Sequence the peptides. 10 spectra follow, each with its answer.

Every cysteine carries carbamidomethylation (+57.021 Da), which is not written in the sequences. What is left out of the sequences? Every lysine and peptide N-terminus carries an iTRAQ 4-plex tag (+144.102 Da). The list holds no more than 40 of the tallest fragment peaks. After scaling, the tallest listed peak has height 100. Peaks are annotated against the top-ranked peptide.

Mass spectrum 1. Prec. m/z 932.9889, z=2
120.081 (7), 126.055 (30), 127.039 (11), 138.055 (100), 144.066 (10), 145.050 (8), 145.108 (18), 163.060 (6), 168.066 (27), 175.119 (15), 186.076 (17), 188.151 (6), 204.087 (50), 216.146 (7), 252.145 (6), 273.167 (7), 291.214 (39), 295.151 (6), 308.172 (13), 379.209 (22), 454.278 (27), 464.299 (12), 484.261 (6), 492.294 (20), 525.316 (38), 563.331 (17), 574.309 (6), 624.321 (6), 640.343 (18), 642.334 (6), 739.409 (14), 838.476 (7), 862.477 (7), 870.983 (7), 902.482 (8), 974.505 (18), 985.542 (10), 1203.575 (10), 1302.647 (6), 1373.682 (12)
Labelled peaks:
145.108 → whole tag
175.119 → y1
295.151 → y2-NH3
308.172 → b1
379.209 → b2
464.299 → a3
492.294 → b3
563.331 → b4
574.309 → y4
974.505 → y8
1203.575 → y10
1302.647 → y11
1373.682 → y12
Shortlist:
* YAIAVNDLGTEYVHR - 99%

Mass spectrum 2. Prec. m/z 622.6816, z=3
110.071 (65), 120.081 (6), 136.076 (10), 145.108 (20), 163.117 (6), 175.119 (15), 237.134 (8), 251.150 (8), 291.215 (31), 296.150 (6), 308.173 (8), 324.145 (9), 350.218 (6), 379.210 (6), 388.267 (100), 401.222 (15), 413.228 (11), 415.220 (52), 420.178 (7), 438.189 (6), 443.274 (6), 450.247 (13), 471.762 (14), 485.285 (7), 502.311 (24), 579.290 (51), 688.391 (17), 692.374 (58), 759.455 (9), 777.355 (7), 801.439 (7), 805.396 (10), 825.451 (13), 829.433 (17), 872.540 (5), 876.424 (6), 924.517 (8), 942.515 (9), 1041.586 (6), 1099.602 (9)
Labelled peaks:
110.071 → H immonium
136.076 → Y immonium
145.108 → whole tag
237.134 → VH internal
251.150 → LH internal
291.215 → y1
296.150 → HW-CO internal
308.173 → b1
324.145 → HW internal
350.218 → HLV internal
379.210 → b2
388.267 → y2
413.228 → y5++
415.220 → b6++
438.189 → HWN internal
450.247 → b3
471.762 → b7++
485.285 → y3-NH3
502.311 → y3
579.290 → b4
688.391 → y4
692.374 → b5
801.439 → a6
825.451 → y5
829.433 → b6
924.517 → y6
942.515 → b7
1041.586 → b8
Shortlist:
* YAAELHLVHWNPK - 99%

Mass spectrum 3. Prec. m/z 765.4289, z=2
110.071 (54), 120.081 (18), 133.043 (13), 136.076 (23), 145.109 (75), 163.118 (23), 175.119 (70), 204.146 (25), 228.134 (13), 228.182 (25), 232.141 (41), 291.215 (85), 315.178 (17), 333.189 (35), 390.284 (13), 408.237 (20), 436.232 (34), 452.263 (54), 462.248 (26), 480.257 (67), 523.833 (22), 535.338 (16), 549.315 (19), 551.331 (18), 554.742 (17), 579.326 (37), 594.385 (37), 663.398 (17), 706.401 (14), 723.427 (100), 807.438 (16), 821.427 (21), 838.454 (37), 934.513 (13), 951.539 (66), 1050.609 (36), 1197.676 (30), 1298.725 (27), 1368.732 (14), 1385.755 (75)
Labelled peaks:
120.081 → F immonium
145.109 → whole tag
175.119 → y1
204.146 → a1
232.141 → b1
315.178 → b2-H2O
333.189 → b2
452.263 → a3
462.248 → b3-H2O
480.257 → b3
549.315 → EFK internal
551.331 → a4
579.326 → b4
594.385 → y3
706.401 → y4-NH3
723.427 → y4
807.438 → b6
821.427 → y5-NH3
838.454 → y5
934.513 → y6-NH3
951.539 → y6
1050.609 → y7
1197.676 → y8
1298.725 → y9
Shortlist:
* STFVLDEFKR - 99%

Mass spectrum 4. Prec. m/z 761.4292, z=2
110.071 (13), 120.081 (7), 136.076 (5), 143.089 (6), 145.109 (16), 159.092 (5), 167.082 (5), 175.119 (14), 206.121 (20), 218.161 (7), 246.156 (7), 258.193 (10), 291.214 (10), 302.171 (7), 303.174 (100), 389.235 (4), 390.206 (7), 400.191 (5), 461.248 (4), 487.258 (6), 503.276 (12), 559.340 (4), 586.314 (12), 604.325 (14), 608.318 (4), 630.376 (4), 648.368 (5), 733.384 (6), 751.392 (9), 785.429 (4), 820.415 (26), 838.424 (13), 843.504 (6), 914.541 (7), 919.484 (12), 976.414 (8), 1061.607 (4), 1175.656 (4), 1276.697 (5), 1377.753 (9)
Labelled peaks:
120.081 → F immonium
145.109 → whole tag
175.119 → y1
218.161 → a1
246.156 → b1
461.248 → b3
608.318 → b4
843.504 → y8
914.541 → y9
1061.607 → y10
1175.656 → y11
1276.697 → y12
Shortlist:
* TTNFAGILSQGLR - 99%

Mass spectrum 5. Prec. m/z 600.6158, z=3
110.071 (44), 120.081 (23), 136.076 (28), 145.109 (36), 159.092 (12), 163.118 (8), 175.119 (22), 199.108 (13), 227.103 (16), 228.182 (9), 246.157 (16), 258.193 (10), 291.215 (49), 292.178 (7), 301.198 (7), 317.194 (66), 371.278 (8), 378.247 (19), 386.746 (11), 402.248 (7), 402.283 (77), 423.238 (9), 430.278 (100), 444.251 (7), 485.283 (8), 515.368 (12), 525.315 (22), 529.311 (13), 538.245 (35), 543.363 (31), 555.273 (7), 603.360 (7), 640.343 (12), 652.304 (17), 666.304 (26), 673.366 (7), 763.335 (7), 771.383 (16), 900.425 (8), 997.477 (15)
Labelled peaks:
110.071 → H immonium
120.081 → F immonium
145.109 → whole tag
291.215 → y1
292.178 → b1
378.247 → y2
525.315 → y3
538.245 → b3
640.343 → y4
666.304 → b4
771.383 → y5
900.425 → precursor++
997.477 → y7
Shortlist:
* FMDQHPEMDFSK - 99%

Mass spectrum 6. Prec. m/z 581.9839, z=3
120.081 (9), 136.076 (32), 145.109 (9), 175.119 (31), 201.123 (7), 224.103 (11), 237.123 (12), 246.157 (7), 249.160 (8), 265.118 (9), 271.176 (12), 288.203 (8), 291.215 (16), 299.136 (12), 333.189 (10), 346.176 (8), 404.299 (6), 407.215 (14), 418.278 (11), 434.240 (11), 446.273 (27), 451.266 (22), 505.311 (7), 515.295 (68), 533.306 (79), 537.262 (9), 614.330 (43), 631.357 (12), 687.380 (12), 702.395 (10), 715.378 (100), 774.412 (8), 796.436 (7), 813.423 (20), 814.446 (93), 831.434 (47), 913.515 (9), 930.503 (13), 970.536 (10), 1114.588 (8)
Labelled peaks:
136.076 → Y immonium
145.109 → whole tag
175.119 → y1
201.123 → SL internal
237.123 → TY-CO internal
246.157 → b1
265.118 → TY internal
271.176 → y2-NH3
288.203 → y2
299.136 → PGSG internal
333.189 → b2
418.278 → a3
434.240 → y3-NH3
446.273 → b3
451.266 → y3
505.311 → a4
515.295 → b4-H2O
533.306 → b4
614.330 → y4
687.380 → b6
715.378 → y5
774.412 → b7
796.436 → y6-H2O
813.423 → b8-H2O
814.446 → y6
831.434 → b8
913.515 → y7
930.503 → b9
970.536 → y8
1114.588 → y10
Shortlist:
* TSLSPGSGVVTYYLR - 99%

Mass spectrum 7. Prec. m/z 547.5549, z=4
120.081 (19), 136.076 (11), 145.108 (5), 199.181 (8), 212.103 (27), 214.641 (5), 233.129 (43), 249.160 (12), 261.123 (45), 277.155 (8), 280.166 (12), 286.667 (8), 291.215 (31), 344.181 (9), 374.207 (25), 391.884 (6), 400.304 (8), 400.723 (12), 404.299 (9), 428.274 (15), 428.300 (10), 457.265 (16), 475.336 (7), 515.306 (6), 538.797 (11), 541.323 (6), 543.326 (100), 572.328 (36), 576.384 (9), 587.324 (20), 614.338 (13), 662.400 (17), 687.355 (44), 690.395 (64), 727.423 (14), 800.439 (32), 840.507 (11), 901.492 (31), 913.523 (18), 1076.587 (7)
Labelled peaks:
120.081 → F immonium
136.076 → Y immonium
145.108 → whole tag
212.103 → PN internal
214.641 → y2++
233.129 → PY-CO internal
249.160 → YL-CO internal
261.123 → PY internal
277.155 → YL internal
286.667 → y4++
291.215 → y1
344.181 → y5++
374.207 → LPY internal
391.884 → y9+++
400.304 → a3
400.723 → y6++
428.274 → y2
428.300 → b3
457.265 → y7++
515.306 → y3
538.797 → y8++
543.326 → b4
572.328 → y4
587.324 → y9++
662.400 → a5
687.355 → y5
690.395 → b5
800.439 → y6
901.492 → b7
913.523 → y7
1076.587 → y8
Shortlist:
* LGLDFPNLPYLIDGSHK - 99%

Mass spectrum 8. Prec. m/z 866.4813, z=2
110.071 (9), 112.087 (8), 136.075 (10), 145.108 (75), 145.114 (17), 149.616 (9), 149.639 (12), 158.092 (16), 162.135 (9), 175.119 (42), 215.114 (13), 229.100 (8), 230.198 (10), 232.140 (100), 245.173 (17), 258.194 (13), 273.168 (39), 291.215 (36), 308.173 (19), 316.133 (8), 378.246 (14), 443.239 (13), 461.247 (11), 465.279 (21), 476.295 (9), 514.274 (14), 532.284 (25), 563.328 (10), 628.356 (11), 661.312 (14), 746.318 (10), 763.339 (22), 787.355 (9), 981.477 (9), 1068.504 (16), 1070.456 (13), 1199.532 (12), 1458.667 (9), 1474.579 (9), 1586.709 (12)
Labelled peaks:
145.108 → whole tag
245.173 → a1
273.168 → b1
291.215 → y1
476.295 → y4
563.328 → y5
628.356 → b4
Shortlist:
* QLQNISQAAASGGAK - 90%

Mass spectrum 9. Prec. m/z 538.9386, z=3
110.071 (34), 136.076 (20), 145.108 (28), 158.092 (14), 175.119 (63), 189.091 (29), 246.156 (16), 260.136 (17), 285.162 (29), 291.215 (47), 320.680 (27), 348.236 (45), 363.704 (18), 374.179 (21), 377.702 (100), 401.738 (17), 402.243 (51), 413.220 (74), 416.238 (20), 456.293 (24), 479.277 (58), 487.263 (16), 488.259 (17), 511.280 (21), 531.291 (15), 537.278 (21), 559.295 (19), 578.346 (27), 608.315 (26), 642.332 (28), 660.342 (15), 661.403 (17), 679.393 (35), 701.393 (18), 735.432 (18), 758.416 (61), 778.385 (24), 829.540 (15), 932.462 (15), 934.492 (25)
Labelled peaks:
136.076 → Y immonium
145.108 → whole tag
158.092 → y1-NH3
175.119 → y1
246.156 → y2
488.259 → b5
537.278 → y5
559.295 → b6
608.315 → y6
642.332 → b7-H2O
660.342 → b7
778.385 → y8-CH4SO
Shortlist:
* AGAGSATLSM[Oxidation]AYAGAR - 90%

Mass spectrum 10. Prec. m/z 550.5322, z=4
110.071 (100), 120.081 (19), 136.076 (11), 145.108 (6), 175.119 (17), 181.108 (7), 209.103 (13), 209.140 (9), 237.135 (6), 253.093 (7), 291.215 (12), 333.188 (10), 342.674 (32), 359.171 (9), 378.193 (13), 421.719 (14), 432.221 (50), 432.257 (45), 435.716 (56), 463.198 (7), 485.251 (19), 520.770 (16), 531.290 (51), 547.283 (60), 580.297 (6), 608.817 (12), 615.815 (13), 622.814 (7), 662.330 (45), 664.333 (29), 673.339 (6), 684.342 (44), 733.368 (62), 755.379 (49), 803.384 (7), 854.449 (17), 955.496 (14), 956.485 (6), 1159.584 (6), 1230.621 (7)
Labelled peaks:
110.071 → H immonium
120.081 → F immonium
145.108 → whole tag
175.119 → y1
181.108 → AH-CO internal
209.103 → AH internal
209.140 → HV-CO internal
237.135 → HV internal
253.093 → HD internal
333.188 → y3
342.674 → y6++
378.193 → y7++
432.221 → b3
432.257 → y4
435.716 → b7++
485.251 → b8++
520.770 → b9++
531.290 → b4
547.283 → y5
580.297 → y11++
615.815 → y12++
622.814 → b11++
662.330 → b5
664.333 → b12-H2O++
673.339 → b12++
684.342 → y6
733.368 → b6
755.379 → y7
854.449 → y8
955.496 → y9
1159.584 → y11
1230.621 → y12
Shortlist:
* ATDVMAHVAGFTVAHDVSAR - 99%

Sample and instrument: The sample comes from Mus musculus. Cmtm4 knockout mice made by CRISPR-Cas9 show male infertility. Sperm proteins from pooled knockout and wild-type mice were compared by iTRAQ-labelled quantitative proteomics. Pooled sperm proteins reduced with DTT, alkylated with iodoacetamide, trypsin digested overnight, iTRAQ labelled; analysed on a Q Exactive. Sample conditions: material: sperm; itraq mix: Cmtm4 knockout and wild type. Peptides were produced with trypsin as the protease. Acquisition instrument: Q Exactive.